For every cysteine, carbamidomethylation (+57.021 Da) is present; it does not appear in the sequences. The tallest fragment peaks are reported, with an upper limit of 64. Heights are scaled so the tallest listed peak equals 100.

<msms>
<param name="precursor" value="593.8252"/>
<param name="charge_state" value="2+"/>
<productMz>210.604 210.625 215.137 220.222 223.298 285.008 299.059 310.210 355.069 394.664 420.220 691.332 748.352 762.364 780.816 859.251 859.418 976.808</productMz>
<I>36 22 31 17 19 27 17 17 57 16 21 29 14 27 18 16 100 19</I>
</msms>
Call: ITIPAGVDSGTR
Match confidence: probable
PTMs: none; Formula: C50H87N15O18; Bonds covered: 5 of 11; Protein match: Chaperone protein DnaJ (dnaJ, B1XQF6); Position in protein: 223-234; Neutral mass: 1185.636 Da
Fragment ions:
- 215.137: b2
- 310.210: b3-H2O
- 420.220: y4
- 691.332: y7
- 762.364: y8
- 859.418: y9

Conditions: The study covers Synechococcus sp. and Picosynechococcus sp. PCC 7002. Recorded for this sample: strain: PCC 7002; material: cells; medium: A+ medium, 37 °C, continuous light; treatment: biotin-phenol 2.5 mM 30 min then H2O2 10 mM 1 min (APEX2 labelling); extract: streptavidin enrichment of biotinylated proteins, on-bead trypsin digest. The sample was digested using trypsin. The peptides were measured on Q Exactive HF-X. Fragments with a clear isotope pattern were recalculated as singly charged ions.